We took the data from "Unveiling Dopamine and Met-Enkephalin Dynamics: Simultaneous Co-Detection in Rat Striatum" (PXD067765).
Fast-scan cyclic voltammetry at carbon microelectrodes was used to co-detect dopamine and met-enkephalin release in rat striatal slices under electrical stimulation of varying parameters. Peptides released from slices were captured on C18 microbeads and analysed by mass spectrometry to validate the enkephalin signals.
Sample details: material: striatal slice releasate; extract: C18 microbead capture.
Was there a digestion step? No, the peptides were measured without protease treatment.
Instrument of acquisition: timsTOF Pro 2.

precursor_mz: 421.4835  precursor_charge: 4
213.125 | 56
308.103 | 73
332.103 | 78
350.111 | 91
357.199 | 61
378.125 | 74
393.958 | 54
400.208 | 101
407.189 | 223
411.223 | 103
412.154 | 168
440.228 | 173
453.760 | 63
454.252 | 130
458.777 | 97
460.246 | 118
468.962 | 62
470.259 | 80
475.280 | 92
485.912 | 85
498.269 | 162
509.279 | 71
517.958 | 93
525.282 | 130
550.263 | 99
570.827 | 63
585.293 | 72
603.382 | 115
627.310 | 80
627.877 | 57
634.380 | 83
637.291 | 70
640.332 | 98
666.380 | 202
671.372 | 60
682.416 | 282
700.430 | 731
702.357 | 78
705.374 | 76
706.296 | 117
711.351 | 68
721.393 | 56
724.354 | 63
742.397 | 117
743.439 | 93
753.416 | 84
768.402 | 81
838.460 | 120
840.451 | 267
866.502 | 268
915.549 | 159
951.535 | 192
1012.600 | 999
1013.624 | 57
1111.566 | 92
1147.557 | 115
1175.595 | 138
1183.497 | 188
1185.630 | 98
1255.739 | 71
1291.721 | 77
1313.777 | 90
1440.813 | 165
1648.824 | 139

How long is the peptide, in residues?
Its length is 14 residues.

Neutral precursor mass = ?
By the relation M = (m/z − 1.00728) × 4, M is 1681.905 Da.

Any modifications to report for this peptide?
No, nothing to report.

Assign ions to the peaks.
y4 at 475.280, y5 +K at 603.382, y6 +P at 700.430, y8 +SK at 915.549, y9 +P at 1012.600, y11^2 +NK at 627.877, y12 +W at 1440.813, y3-NH3 at 357.199, y6-H2O at 682.416, b3-NH3 at 412.154

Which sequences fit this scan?
  NQWNKPSKPKTNLK | confident

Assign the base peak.
m/z 1012.600 is identified as y9, representing the last 9 residues (PSKPKTNLK), charge 1+.